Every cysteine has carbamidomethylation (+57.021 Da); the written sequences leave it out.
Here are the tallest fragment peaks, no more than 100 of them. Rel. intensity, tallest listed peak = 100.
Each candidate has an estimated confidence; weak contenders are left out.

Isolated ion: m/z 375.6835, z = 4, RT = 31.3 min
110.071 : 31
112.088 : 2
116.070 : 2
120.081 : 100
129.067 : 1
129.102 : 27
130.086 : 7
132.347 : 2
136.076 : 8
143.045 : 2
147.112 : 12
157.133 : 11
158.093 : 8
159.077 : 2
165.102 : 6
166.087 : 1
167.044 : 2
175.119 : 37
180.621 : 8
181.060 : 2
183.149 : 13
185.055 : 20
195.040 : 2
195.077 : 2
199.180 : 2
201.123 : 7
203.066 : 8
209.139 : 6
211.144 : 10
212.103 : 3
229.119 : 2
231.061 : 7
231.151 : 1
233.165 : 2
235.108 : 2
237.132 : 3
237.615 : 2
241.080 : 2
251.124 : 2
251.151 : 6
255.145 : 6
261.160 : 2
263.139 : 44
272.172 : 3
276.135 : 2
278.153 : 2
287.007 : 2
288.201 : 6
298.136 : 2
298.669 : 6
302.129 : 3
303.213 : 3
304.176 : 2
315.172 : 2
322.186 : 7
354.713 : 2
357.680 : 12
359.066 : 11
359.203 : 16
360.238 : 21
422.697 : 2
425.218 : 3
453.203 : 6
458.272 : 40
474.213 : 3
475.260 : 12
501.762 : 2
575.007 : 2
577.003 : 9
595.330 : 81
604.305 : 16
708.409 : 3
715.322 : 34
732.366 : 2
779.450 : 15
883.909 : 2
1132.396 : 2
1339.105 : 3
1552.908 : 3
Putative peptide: TKEDFFQEDGKR
Certainty: 99%
PTMs: none
Formula: C65H98N18O23
Calculated monoisotopic mass: 1498.7052 Da
Precursor error: -0.2 ppm
Matched intensity: 29%
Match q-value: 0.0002
Protein: long-chain-fatty-acid--CoA ligase (409515, A0A7M7GPZ1)
Observed mass: 1498.705 Da
Order taken from the database: T1-D4
Peak identities: imm. R-NH3 at 112.088 | imm. F at 120.081 | y(1)-NH3+ at 158.093 | y(1)+ at 175.119 | y(3)++ at 180.621 | b(4)++ at 237.615 | y(2)+ at 303.213 | y(6)-H2O++ at 357.680 | y(3)+ at 360.238 | b(4)+ at 474.213 | y(4)+ at 475.260 | y(5)+ at 604.305 | y(6)+ at 732.366
Probably co-isolated: DDIAIHVSPR (3+), giving b(2)+ at 231.061 | y(2)+ at 272.172 | y(3)+ at 359.203 | y(4)+ at 458.272 | y(5)+ at 595.330 | y(7)+ at 779.450

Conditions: The sample was prepared from Apis mellifera. Nurse bee antennae homogenized in liquid nitrogen, urea/thiourea/CHAPS lysis, trypsin digestion, high pH reversed-phase fractionation into 7 fractions; nano-LC-MS/MS on Q Exactive HF with EASY-nLC 1200; label-free quantification in PEAKS. For digestion, trypsin was used.